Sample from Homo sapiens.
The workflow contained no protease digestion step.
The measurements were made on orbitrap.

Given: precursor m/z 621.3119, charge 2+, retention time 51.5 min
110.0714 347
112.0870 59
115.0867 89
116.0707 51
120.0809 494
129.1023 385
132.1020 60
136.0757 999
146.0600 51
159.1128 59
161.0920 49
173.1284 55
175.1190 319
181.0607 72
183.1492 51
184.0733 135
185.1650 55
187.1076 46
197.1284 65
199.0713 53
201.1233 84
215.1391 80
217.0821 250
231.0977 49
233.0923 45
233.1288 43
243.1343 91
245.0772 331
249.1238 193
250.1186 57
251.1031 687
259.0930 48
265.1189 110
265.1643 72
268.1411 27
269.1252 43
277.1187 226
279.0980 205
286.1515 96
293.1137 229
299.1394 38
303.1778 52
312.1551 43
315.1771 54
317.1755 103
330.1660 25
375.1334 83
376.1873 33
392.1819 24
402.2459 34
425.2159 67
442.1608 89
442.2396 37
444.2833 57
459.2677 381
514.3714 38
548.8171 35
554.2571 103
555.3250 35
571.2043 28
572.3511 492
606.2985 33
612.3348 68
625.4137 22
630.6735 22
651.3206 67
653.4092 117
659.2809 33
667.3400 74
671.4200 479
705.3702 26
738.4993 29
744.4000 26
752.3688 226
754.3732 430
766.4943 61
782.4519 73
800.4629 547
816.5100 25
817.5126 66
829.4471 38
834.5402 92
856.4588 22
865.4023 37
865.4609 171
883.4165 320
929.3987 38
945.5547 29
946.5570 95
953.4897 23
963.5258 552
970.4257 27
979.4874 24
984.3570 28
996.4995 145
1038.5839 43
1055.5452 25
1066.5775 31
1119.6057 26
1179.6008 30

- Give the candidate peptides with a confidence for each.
  #1 DYYEVLGVQR	firm, 99%

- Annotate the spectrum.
  136.0757 = Imm-Y | 251.1031 = a2 | 963.5258 = y8 | 800.4629 = y7 | 572.3511 = y5 | 671.4200 = y6 | 459.2677 = y4 | 175.1190 = y1 | 293.1137 = internal YE | 279.0980 = b2 | 265.1189 = internal YE-CO | 286.1515 = y2-NH3 | 442.1608 = b3 | 782.4519 = y7-H2O | 112.0870 = Imm-R-NH3 | 303.1778 = y2 | 442.2396 = y4-NH3 | 555.3250 = y5-NH3 | 402.2459 = y3 | 571.2043 = b4 | 392.1819 = internal YEV

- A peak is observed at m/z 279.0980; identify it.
  m/z: 279.0980 | Ion: b2 | Description: the first 2 residues (DY), charge 1+

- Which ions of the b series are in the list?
  b2, b3 and b4.

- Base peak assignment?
  The ion at m/z 136.0757 is Imm-Y, corresponding to the immonium ion of tyrosine.

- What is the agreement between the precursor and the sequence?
  Expected m/z 621.3117; deviation +0.4 ppm.